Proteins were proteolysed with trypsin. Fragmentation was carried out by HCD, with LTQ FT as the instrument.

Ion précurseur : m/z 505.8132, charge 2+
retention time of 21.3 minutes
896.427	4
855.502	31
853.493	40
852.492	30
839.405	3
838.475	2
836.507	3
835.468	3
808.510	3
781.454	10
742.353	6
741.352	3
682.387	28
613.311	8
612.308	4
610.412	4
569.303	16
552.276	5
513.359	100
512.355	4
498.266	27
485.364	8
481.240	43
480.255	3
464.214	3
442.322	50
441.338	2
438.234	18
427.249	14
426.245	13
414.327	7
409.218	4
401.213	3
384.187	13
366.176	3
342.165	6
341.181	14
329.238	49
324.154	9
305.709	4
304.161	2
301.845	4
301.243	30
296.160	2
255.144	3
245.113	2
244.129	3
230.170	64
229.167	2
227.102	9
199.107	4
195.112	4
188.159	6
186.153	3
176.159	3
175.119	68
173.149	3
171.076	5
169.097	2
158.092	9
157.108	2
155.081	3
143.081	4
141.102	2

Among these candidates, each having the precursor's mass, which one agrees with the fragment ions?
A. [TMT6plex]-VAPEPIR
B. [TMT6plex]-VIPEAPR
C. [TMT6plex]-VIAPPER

C: [TMT6plex]-VIAPPER. Matched b and y ion counts: 4 for A, 6 for B and 11 for C.

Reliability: 99%
Peak identities:
y1 175.119
y2 304.161
y3 401.213
y4 498.266
y5 569.303
y6 682.387
b1 329.238
b2 442.322
b3 513.359
b4 610.412
b6 836.507
y1-H2O 157.108
y1-NH3 158.092
y3-NH3 384.187
y4-H2O 480.255
y4-NH3 481.240
y5-NH3 552.276
a1 301.243
a2 414.327
a3 485.364
a6 808.510
internal AP-CO 141.102
internal AP 169.097
internal PP 195.112
internal PE-CO 199.107
internal PE 227.102
internal PPE 324.154
tag ion 230.170